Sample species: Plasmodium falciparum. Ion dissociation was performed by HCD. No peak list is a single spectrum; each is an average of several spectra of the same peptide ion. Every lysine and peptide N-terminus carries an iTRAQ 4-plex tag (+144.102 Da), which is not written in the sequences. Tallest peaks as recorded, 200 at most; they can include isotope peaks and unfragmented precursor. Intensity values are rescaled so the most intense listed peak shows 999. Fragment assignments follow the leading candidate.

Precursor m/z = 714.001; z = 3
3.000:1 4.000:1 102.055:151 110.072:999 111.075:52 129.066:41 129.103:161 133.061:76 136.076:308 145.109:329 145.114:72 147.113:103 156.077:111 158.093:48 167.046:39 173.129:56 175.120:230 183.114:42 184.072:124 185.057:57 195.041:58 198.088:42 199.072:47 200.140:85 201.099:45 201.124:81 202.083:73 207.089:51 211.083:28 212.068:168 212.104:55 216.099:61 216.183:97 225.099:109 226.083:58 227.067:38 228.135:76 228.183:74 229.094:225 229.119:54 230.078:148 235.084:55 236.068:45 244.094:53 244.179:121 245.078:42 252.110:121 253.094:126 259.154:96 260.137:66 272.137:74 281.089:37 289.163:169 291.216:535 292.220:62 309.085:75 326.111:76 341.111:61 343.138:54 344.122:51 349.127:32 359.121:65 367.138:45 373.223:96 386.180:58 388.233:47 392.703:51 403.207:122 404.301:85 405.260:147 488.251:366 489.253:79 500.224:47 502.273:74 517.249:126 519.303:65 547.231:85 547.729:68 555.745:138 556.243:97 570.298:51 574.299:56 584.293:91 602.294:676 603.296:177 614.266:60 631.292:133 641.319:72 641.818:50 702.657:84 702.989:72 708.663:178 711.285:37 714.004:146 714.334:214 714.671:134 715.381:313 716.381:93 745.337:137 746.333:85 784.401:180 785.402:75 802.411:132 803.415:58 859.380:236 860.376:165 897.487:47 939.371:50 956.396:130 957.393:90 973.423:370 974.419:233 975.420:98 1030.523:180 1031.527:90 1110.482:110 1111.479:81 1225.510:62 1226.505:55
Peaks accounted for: 110.072 (immonium H), 602.294 (b_4), 973.423 (y_8), 488.251 (b_3), 145.109 (intact tag), 859.380 (y_7), 974.419 (y_8 M+1), 175.120 (y_1), 229.094 (int NN), 714.334 (prec 3+ M+1), 784.401 (b_6-H2O), 1030.523 (b_8), 603.296 (b_4 M+1), 289.163 (y_2), 860.376 (y_7 M+1), 102.055 (immonium E), 230.078 (int DN), 714.004 (prec 3+), 555.745 (y_9 2+), 745.337 (y_6), 714.671 (prec 3+ M+2), 631.292 (y_5), 802.411 (b_6), 956.396 (y_8-NH3), 253.094 (int DH), 517.249 (y_4), 403.207 (y_3), 244.179 (b_1), 252.110 (int HN), 1110.482 (y_9), 225.099 (int DH-CO), 975.420 (y_8 M+2), 556.243 (y_9 2+ M+1), 216.183 (a_1), 373.223 (b_2), 584.293 (b_9 2+), 957.393 (y_8-NH3 M+1), 1031.527 (b_8 M+1), 200.140 (int NI-CO), 547.231 (y_9-NH3 2+), 746.333 (y_6 M+1), 1111.479 (y_9 M+1), 201.124 (int IS), 489.253 (b_3 M+1), 228.135 (int NI), 785.402 (b_6-H2O M+1), 272.137 (y_2-NH3), 202.083 (int DN-CO), 641.319 (b_10 2+), 547.729 (y_9-NH3 2+ M+1), 359.121 (int EDN), 1225.510 (y_10), 341.111 (int EDN-H2O), 614.266 (y_5-NH3), 386.180 (y_3-NH3), 803.415 (b_6 M+1), 574.299 (a_4), 173.129 (int IS-CO), 1226.505 (y_10 M+1), 343.138 (int NNN), 229.119 (int LD), 111.075 (immonium H M+1), 641.818 (b_10 2+ M+1), 158.093 (y_1-NH3), 500.224 (y_4-NH3), 897.487 (b_7-H2O), 201.099 (int NN-CO), 367.138 (int DHN), 245.078 (int ED), 183.114 (int IS-H2O), 227.067 (int ED-H2O)
What it could be:
  VEDNISLDHNNNNNNNR	0.99
Mods: only the fixed ones; Order not shown by the fragments: I5-S6